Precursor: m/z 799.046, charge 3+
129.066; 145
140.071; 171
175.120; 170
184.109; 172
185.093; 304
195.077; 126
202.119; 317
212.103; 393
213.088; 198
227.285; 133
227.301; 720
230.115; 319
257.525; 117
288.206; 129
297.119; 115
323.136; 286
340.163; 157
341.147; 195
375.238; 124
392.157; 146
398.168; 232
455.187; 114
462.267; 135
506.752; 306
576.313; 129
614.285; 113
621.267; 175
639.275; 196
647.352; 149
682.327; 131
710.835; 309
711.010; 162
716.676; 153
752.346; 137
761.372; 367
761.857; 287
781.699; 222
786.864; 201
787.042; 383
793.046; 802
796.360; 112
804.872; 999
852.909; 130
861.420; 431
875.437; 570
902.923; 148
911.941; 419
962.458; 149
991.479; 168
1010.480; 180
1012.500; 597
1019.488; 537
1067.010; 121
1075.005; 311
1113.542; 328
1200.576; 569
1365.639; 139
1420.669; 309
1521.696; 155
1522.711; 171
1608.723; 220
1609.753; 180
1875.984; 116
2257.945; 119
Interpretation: QTQGGTTLSTGYSTHNNANSSLR, probability 0.99
Modifications: none
Elemental formula: C96H155N33O39
Explained intensity: 67%
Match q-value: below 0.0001
Order not fixed by the main ion series: Q1-T2
Fragment matches: {"y15(2+)": 804.872, "precursor-18(3+)": 793.046, "y9": 1012.500, "y8": 875.437, "y11": 1200.576, "y20(2+)": 1019.488, "y16(2+)": 861.420, "y17(2+)": 911.941, "b2-18": 212.103, "y10": 1113.542, "b2": 230.115, "a2": 202.119, "y21-17(2+)": 1075.005, "y13(2+)": 710.835, "y13": 1420.669, "y9(2+)": 506.752, "b4-17": 398.168, "y15": 1608.723, "b2-17": 213.088, "b3-17": 341.147, "y20-18(2+)": 1010.480, "y14 isotope": 1522.711, "y1": 175.120, "b3-18": 340.163, "y14": 1521.696, "y6": 647.352, "y18(2+)": 962.458, "y17-18(2+)": 902.923, "b14-18": 1365.639, "b15-17(2+)": 752.346, "y4": 462.267, "y12(2+)": 682.327, "y16-17(2+)": 852.909, "y5": 576.313, "y2": 288.206, "y3": 375.238, "b5-17": 455.187, "y15-17(2+)": 796.360}

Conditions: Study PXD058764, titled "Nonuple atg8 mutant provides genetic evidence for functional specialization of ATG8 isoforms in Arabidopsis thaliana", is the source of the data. Species sampled: Arabidopsis thaliana. Enzyme used for proteolysis: trypsin. Spectra were recorded on Orbitrap Exploris 480 using HCD fragmentation.